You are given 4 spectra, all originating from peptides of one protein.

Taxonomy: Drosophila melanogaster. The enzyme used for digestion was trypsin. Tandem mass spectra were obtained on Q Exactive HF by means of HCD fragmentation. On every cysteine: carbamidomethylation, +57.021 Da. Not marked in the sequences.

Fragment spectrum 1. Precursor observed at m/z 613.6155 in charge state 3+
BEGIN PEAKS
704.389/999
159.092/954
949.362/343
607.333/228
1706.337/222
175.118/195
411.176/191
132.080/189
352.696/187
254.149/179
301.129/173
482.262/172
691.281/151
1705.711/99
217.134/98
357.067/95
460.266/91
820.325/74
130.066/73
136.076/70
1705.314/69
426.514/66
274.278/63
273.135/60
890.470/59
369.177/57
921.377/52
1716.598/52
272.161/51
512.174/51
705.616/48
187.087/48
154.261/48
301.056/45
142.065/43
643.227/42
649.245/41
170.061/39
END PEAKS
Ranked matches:
* HYQFDEEWPFWVR - very strong, 99%
Fragment matches: 175.12: y1, 460.27: y3, 607.33: y4, 704.39: y5, 352.70: y5++, 890.47: y6, 301.13: b2, 691.28: b5, 820.33: b6, 949.36: b7, 142.07: b2-H2O++, 411.18: b3-H2O, 273.14: a2, 921.38: a7, 136.08: immonium Y, 159.09: immonium W

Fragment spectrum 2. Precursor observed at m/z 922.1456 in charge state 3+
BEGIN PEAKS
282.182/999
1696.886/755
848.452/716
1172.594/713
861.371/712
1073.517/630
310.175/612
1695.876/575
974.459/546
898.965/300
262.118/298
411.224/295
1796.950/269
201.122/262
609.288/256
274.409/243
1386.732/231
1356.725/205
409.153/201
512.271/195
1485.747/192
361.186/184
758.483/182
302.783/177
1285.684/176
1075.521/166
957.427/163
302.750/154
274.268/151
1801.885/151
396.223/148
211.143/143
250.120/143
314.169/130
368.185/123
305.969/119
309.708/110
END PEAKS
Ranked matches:
* VTVFNYMITPIEAIVVLHDSPDYK - very strong, 99%
Fragment matches: 310.18: y2, 609.29: y5, 861.37: y7, 974.46: y8, 1073.52: y9, 1172.59: y10, 1285.68: y11, 1356.73: y12, 1485.75: y13, 1695.88: y15, 848.45: y15++, 1796.95: y16, 898.97: y16++, 201.12: b2, 957.43: y8-NH3, 282.18: b3-H2O, 211.14: PI internal, 262.12: FN internal, 314.17: IEA internal, 361.19: VFN internal, 409.15: NYM internal, 411.22: PIEA internal, 1696.89: y15 isotope

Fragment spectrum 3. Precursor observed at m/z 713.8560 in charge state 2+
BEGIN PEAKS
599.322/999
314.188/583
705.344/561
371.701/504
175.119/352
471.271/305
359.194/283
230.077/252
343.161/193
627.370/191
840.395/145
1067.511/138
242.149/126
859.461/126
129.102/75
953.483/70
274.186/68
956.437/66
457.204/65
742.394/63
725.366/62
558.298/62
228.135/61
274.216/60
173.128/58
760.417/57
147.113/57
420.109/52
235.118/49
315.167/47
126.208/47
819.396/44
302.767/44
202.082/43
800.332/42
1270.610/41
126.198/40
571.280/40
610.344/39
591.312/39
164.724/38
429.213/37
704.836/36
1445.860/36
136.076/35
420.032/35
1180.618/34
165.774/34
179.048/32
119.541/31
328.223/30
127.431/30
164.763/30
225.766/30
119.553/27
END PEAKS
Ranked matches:
* NDLNLDDRPQAR - very strong, 99%
Fragment matches: 175.12: y1, 471.27: y4, 627.37: y5, 742.39: y6, 371.70: y6++, 429.21: y7++, 599.32: y10++, 230.08: b2, 343.16: b3, 457.20: b4, 800.33: b7, 956.44: b8, 610.34: y5-NH3, 725.37: y6-NH3, 840.40: y7-NH3, 953.48: y8-NH3, 1067.51: y9-NH3, 1180.62: y10-NH3, 202.08: a2, 315.17: a3, 705.34: prec-NH3++, 228.14: LN internal

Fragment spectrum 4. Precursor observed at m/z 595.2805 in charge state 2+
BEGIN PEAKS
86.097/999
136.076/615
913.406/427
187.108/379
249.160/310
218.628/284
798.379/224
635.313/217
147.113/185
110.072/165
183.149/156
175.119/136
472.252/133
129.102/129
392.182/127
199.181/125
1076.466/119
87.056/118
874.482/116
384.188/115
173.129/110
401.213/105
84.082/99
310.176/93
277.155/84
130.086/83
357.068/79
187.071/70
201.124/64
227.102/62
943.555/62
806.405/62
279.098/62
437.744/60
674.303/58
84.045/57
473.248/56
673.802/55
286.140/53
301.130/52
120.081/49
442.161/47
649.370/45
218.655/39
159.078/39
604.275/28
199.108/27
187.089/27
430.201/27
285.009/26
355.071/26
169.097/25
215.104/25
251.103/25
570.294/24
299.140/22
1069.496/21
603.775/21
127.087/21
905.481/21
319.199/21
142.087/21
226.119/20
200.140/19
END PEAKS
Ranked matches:
* IYDYYAPER - very strong, 99%
Fragment matches: 175.12: y1, 401.21: y3, 472.25: y4, 635.31: y5, 798.38: y6, 913.41: y7, 1076.47: y8, 277.16: b2, 392.18: b3, 384.19: y3-NH3, 249.16: a2, 169.10: AP internal, 199.11: PE-CO internal, 227.10: PE internal, 251.10: YD-CO internal, 279.10: YD internal, 442.16: YDY internal, 84.05: immonium E-H2O, 86.10: immonium L/I, 136.08: immonium Y

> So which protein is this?
LD23292p (Mcr, Q9VLT3).